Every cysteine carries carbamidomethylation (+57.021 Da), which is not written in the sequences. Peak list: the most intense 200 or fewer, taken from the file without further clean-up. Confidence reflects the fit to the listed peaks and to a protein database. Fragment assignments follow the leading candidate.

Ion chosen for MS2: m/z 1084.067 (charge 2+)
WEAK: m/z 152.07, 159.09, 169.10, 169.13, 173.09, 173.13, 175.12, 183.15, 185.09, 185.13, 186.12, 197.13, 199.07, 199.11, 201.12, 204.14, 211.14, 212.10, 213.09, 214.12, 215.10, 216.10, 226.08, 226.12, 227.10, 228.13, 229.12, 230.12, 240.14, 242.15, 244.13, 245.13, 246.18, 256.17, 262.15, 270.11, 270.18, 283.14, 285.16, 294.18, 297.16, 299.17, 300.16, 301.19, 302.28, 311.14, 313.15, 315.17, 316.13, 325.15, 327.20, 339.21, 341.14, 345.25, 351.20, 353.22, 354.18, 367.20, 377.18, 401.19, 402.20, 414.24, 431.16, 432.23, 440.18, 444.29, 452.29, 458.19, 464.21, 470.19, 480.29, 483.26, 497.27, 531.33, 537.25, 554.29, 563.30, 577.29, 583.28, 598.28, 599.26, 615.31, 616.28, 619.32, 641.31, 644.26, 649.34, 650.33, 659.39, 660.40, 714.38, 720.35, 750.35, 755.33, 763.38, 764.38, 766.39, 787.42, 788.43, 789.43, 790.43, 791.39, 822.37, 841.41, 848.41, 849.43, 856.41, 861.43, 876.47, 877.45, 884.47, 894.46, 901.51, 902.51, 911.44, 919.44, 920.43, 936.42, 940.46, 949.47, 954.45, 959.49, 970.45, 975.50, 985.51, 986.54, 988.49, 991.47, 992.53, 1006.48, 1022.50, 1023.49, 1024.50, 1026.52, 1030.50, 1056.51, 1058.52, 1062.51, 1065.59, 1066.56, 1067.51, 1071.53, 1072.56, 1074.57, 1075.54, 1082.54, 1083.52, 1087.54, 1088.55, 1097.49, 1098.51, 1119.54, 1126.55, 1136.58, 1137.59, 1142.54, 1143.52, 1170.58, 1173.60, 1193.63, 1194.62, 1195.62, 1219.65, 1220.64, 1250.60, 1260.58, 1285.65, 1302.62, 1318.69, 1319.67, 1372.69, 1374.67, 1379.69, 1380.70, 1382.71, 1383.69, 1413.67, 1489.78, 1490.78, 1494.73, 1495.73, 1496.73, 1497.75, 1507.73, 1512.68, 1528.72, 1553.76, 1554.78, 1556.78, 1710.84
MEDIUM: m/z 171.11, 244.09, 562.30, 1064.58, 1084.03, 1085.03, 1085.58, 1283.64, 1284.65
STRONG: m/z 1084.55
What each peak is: 204.14 [y2], 351.20 [y3], 562.30 [y5], 649.34 [y6], 763.38 [y7], 876.47 [y8], 1023.49 [y9], 1136.58 [y10], 1283.64 [y11], 1382.71 [y12], 1496.73 [y13], 1553.76 [y14], 877.45 [y16(2+)], 949.47 [y18(2+)], 171.11 [b2], 270.18 [b3], 327.20 [b4], 414.24 [b5], 884.47 [b10], 186.12 [y2-H2O], 959.49 [y9-CH4SO], 1006.48 [y9-NH3], 1119.54 [y10-NH3], 1219.65 [y11-CH4SO], 1489.78 [y14-CH4SO], 940.46 [y18-H2O(2+)], 483.26 [b6-H2O], 1075.54 [precursor-NH3(2+)], 226.12 [internal-VGS-H2O], 244.13 [internal-VGS], 256.17 [internal-VVG], 285.16 [internal-LGN], 297.16 [internal-LNS-H2O], 315.17 [internal-LNS], 563.30 [y5 isotope], 764.38 [y7 isotope], 1024.50 [y9 isotope], 1137.59 [y10 isotope], 1284.65 [y11 isotope], 1285.65 [y11 2nd isotope], 1490.78 [y14-CH4SO isotope], 1554.78 [y14 isotope]
Sequence: AVVGSSLGNVFLM[+15.9949]LNSPNFGK
Certainty: secure, 99%
PTMs: oxidation on M13; Theoretical neutral mass: 2166.1143 Da; Matched intensity: 24%; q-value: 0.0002; Order not shown by the fragments: A1-V2, S6-L7, P17-N18, G20-K21

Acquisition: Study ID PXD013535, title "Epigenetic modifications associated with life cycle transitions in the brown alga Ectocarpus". In terms of species, the sample is from Ectocarpus siliculosus. Recorded for this sample: strain: Ec32; material: histones from isolated nuclei; extract: acid-extracted histones, SDS-PAGE gel band, protease digest. The digestion used trypsin. Mass spectrometer Q Exactive HF-X, fragmentation HCD.